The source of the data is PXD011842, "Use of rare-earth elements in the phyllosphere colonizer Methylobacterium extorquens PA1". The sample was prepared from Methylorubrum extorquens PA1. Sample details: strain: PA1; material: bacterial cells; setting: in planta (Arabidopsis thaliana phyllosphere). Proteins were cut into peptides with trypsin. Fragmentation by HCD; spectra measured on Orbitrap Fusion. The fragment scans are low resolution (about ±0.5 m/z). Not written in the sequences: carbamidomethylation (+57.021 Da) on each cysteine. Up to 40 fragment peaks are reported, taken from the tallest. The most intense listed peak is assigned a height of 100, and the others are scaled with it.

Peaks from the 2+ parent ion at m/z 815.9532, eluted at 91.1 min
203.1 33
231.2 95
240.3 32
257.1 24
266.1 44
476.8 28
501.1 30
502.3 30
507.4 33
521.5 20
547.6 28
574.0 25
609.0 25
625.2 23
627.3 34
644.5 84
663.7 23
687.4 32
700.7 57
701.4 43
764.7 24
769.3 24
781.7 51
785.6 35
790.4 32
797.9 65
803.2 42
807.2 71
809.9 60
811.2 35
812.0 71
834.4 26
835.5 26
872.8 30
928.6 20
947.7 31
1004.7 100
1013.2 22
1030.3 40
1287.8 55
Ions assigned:
203.1  a_2
231.2  b_2
257.1  y_2-NH3
501.1  y_5
627.3  b_6
644.5  y_13²⁺
687.4  y_7
807.2  prec-H2O²⁺
834.4  y_8
947.7  y_9
1004.7  y_10
1287.8  y_13
Sequences that fit:
1) VMLPSVGLFADGVAVR | probable
Formula: C74H123N19O20S; Calculated monoisotopic mass: 1629.8912 Da; Error: +0.4 ppm; Protein: L-threonine dehydratase (ilvA, A0A2N9AQA7); Residues: 259-274; Species: Methylorubrum extorquens; Measured neutral mass: 1629.892 Da; Order not shown by the fragments: V1-M2, P4-V6, A10-D11, G12-R16